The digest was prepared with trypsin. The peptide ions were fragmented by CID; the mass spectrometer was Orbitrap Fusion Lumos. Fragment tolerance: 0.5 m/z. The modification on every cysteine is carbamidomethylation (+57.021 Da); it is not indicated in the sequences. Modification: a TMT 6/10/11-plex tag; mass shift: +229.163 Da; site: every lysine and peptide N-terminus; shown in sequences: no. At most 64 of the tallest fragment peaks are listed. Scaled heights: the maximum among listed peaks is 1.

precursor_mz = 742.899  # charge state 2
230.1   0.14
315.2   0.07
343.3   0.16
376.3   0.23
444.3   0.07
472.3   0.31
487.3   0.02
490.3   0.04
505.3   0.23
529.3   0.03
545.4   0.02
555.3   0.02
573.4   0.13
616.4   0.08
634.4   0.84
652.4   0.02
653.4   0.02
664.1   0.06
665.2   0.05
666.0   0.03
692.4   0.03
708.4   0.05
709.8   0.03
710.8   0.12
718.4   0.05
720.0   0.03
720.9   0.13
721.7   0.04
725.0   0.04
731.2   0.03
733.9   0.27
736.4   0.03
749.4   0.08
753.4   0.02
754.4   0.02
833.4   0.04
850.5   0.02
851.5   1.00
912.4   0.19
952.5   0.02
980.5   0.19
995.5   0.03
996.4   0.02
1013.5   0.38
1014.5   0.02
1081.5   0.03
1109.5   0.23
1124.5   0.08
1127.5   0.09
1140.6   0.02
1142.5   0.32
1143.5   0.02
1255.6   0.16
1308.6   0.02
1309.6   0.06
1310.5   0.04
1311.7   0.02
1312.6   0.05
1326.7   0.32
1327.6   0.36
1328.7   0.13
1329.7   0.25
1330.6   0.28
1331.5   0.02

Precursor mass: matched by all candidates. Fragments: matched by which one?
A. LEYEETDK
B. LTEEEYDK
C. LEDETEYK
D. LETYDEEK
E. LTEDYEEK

Answer: D (LETYDEEK).

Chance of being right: 99%
Peak assignments: 315.2 is a1, 343.3 is b1, 376.3 is y1, 444.3 is a2, 472.3 is b2, 487.3 is y2-18, 505.3 is y2, 545.4 is a3, 555.3 is b3-18, 573.4 is b3, 616.4 is y3-18, 634.4 is y3, 708.4 is a4, 718.4 is b4-18, 733.9 is p-18(2+), 736.4 is b4, 749.4 is y4, 833.4 is b5-18, 851.5 is b5, 912.4 is y5, 980.5 is b6, 995.5 is y6-18, 1013.5 is y6, 1014.5 is y6 isotope, 1081.5 is a7, 1109.5 is b7, 1124.5 is y7-18, 1142.5 is y7, 1143.5 is y7 isotope